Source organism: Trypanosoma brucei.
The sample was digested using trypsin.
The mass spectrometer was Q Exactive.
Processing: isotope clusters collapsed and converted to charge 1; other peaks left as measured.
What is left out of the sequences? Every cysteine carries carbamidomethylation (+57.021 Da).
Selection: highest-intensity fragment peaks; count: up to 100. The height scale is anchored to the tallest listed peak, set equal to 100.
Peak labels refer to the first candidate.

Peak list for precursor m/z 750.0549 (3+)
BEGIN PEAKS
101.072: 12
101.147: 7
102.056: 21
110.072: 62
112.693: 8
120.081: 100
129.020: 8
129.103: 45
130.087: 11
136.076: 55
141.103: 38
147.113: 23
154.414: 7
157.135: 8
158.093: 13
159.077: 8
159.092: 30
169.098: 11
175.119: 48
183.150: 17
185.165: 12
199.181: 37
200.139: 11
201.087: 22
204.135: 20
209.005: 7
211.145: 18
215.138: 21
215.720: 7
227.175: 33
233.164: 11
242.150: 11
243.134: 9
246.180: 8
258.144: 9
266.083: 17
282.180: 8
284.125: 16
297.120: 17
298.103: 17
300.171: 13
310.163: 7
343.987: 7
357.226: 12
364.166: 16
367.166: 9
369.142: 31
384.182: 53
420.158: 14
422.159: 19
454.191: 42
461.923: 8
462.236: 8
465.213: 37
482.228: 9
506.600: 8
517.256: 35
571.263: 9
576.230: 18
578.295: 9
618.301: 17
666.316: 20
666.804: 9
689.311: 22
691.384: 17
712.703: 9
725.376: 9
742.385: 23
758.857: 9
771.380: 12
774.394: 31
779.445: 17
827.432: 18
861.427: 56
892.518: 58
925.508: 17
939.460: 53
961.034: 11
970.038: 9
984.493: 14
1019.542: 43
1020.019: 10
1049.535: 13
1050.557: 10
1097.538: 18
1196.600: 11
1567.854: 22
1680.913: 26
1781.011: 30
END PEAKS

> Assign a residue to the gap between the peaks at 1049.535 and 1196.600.
Between the peaks lies a gap of 147.065, matching phenylalanine (F), for which the residue mass is 147.068.

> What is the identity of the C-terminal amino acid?
Lysine [K].

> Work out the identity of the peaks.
{"y1 +K": 147.11, "y2 +G": 204.14, "y3 +C": 364.17, "y4 +T": 465.21, "y5 +L": 578.30, "y6 +L": 691.38, "y9 +MNL": 1049.54, "y10 +F": 1196.60, "b2 +IP": 211.15, "b3 +A": 282.18, "b6 +DYE": 689.31, "y1-H2O": 129.10, "y1-NH3": 130.09, "b14-NH3^2+": 827.43, "a2": 183.15, "int PAD": 284.13, "int PADYE": 576.23, "E immonium": 102.06, "H immonium": 110.07, "F immonium": 120.08, "Y immonium": 136.08}

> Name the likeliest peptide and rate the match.
IPADYEIIHFMNLLLTCGK
Match probability: 0.99
Not ruled out: none close

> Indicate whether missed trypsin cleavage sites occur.
Missed sites: 0.

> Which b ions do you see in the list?
b2, b3 and b6.

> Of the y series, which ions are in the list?
y1, y2, y3, y4, y5, y6, y9 and y10.